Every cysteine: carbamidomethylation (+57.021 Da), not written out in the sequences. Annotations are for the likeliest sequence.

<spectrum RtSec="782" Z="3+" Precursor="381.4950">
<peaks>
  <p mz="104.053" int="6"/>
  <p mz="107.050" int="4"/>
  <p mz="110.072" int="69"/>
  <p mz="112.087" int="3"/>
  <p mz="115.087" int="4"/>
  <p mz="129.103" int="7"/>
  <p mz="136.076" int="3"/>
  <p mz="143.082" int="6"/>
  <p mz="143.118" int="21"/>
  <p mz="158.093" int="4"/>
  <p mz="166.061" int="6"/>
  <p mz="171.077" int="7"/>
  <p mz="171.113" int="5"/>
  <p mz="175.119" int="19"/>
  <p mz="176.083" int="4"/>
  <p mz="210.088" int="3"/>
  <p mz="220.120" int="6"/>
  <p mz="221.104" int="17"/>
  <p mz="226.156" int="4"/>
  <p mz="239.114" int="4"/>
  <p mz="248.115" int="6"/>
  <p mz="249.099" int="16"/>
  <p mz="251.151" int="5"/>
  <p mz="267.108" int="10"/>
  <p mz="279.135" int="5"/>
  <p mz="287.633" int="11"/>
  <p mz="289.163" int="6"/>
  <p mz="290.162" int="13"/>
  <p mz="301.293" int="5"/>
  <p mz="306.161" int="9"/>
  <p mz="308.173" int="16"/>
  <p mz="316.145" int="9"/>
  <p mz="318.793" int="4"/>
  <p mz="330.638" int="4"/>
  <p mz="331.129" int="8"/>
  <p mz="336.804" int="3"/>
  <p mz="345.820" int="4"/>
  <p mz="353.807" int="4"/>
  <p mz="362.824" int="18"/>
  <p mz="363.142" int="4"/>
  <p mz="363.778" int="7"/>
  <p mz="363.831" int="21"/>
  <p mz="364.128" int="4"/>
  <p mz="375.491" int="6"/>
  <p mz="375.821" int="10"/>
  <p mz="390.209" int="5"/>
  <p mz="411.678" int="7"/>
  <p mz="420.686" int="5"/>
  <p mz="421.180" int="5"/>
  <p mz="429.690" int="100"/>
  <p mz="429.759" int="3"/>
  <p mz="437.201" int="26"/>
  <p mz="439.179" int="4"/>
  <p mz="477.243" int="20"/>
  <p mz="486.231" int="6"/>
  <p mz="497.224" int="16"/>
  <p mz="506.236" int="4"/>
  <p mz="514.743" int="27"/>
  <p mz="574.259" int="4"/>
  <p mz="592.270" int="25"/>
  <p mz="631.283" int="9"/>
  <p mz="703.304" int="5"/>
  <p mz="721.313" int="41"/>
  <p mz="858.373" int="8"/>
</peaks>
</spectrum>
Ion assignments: 104.053: imm. M, 110.072: imm. H, 112.087: imm. R-NH3, 158.093: y1-NH3, 175.119: y1, 248.115: b2-H2O, 249.099: b2-NH3, 287.633: y4 2+, 306.161: y2, 316.145: y5 2+, 363.142: b3-H2O, 364.128: b3-NH3, 375.491: parent-H2O 3+, 375.821: parent-NH3 3+, 437.201: y3, 439.179: y7 2+, 574.259: y4, 631.283: y5
Proposed peptide: QHDMGHMMR
Confidence: 0.99
PTMs: none | Formula: C44H71N17O13S3 | Cleavages seen: 6 of 8 | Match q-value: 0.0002 | Precursor neutral mass: 1141.463 Da | Residues whose order the peaks leave open: Q1-H2, D3-M4
Probably co-isolated: LGIHEDSTNR, 3+, precursor 381.19. Ions: 171.113: b2, 289.163: y2, 390.209: y3, 477.243: y4, 592.270: y5, 721.313: y6, 858.373: y7

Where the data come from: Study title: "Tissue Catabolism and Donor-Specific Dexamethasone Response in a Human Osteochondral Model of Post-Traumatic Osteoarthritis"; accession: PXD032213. Sample origin: Homo sapiens. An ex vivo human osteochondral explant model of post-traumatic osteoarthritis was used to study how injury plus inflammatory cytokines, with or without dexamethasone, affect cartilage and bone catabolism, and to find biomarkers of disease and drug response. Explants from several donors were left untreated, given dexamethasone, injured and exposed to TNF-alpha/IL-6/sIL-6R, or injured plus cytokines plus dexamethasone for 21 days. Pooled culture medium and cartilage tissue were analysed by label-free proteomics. Conditions of this sample: material: articular cartilage; clinical group: normal (Collins grade 0-1); treatment: no treatment; time: 21 days culture; medium: low-glucose phenol red-free DMEM. The protease here was trypsin. Fragmentation by HCD; spectra measured on Q Exactive HF-X.